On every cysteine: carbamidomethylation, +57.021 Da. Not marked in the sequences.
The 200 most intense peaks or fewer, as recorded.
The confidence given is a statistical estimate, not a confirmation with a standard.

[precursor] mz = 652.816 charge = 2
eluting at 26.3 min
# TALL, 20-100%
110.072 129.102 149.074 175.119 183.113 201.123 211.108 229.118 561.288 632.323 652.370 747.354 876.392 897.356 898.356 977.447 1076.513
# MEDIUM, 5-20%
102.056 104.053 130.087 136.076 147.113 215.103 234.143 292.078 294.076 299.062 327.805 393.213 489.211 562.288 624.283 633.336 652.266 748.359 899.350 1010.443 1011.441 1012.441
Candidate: EVVTEDAPTESK (confidence 99%)
Chemical formula: C54H89N13O24
Monoisotopic mass: 1303.6143 Da
Share of listed intensity explained: 58%
Bonds covered: 8 of 11
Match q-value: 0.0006
From protein: ubiquitinyl hydrolase 1 (DPMN_125927, A0A9D4GZ72)
Neutral mass: 1303.617 Da
Order not fixed by the main ion series: E1-V2, P8-E10
Assignments:
102.056: a1+
129.102: y1-H2O+
130.087: y1-NH3+
147.113: y1+
201.123: a2+
211.108: b2-H2O+
229.118: b2+
234.143: y2+
561.288: y5+
562.288: y5+ isotope
632.323: y6+
747.354: y7+
748.359: y7+ isotope
876.392: y8+
977.447: y9+
1076.513: y10+

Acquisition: Biological source: Dreissena polymorpha. Proteins were cut into peptides with trypsin. Instrument of acquisition: Q Exactive HF.